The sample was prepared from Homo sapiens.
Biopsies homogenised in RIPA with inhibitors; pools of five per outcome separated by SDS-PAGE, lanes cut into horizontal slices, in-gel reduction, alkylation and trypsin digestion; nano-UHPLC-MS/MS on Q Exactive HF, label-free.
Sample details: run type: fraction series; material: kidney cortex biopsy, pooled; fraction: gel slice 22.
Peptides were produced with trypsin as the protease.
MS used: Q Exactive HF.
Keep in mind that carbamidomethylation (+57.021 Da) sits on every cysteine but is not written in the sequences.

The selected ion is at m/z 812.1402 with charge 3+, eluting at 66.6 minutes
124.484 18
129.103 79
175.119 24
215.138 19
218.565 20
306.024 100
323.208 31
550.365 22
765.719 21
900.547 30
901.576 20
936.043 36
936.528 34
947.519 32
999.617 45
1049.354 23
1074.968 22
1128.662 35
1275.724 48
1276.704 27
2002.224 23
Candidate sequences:
- GAPPKIPGGATLVFEVELLKIER: 90%
PTMs: none
Monoisotopic mass: 2433.3995 Da
Error: -0.3 ppm
Bond coverage: 7 of 22
Source protein: Peptidyl-prolyl cis-trans isomerase FKBP2 (FKBP2, P26885)
Taxon: Homo sapiens
Ions assigned:
175.12 y1
900.55 y7
999.62 y8
1128.66 y9
1275.72 y10
936.04 y17 2+
947.52 b11
936.53 b19-H2O 2+
215.14 int TL
323.21 int PPK